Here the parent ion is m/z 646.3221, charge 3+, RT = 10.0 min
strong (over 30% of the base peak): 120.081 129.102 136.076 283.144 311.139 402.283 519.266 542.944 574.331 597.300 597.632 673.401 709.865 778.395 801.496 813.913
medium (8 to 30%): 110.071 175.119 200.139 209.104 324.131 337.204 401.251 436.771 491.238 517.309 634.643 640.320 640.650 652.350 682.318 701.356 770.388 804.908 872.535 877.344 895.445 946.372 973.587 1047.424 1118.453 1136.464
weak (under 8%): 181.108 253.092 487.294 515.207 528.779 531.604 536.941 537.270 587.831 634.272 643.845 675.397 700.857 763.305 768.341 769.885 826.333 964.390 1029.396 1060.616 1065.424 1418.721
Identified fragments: 175.12 -> y(1) +R, 402.28 -> y(3) +KV, 517.31 -> y(4) +D, 574.33 -> y(5) +G, 673.40 -> y(6) +V, 337.20 -> y(6) 2+, 801.50 -> y(7) +K, 401.25 -> y(7) 2+, 872.54 -> y(8) +A, 436.77 -> y(8) 2+, 973.59 -> y(9) +T, 487.29 -> y(9) 2+, 1060.62 -> y(10) +S, 587.83 -> y(11) 2+ +N, 652.35 -> y(12) 2+ +E, 1418.72 -> y(13) +D, 709.87 -> y(13) 2+, 778.40 -> y(14) 2+ +H, 519.27 -> y(14) 3+, 813.91 -> y(15) 2+ +A, 542.94 -> y(15) 3+, 895.45 -> y(16) 2+ +Y, 597.30 -> y(16) 3+, 311.14 -> b(2) +FY, 763.31 -> b(6), 877.34 -> b(7) +N, 1065.42 -> b(9) +ST, 1136.46 -> b(10) +A, 682.32 -> b(12) 2+ +KV, 768.34 -> b(14) 2+ +GD, 643.85 -> y(12)-NH3 2+, 700.86 -> y(13)-H2O 2+, 701.36 -> y(13)-NH3 2+, 769.89 -> y(14)-NH3 2+, 804.91 -> y(15)-H2O 2+, 946.37 -> b(8)-H2O, 1047.42 -> b(9)-H2O, 1118.45 -> b(10)-H2O, 283.14 -> a(2), 640.32 -> precursor-H2O 3+, 640.65 -> precursor-NH3 3+, 181.11 -> internal-AH-CO, 200.14 -> internal-AK, 209.10 -> internal-AH, 253.09 -> internal-HD, 324.13 -> internal-AHD, 110.07 -> immonium H, 120.08 -> immonium F, 136.08 -> immonium Y, 597.63 -> y(16) 3+ M+1, 770.39 -> y(14)-NH3 2+ M+1
Proposed peptide: FYAHDENSTAKVGDKVR, firm
PTMs: none
Elemental formula: C84H129N25O28
Theoretical neutral mass: 1935.9439 Da
Error: +0.3 ppm
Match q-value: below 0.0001
Protein match: Small ribosomal subunit protein uS17 (rpsQ, B2UMT0)
Position in protein: 53-69
Taxon: Akkermansia muciniphila
Measured neutral mass: 1935.944 Da
Residues whose order the peaks leave open: K15-V16

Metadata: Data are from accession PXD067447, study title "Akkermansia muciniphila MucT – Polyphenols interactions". Species sampled: Akkermansia muciniphila ATCC BAA-835. Recorded for this sample: strain: MucT (ATCC BAA-835); material: cells; medium: basal medium; treatment: vehicle control; time: 12 h. Digest: trypsin. Spectra were recorded on Orbitrap Exploris 480 using HCD fragmentation.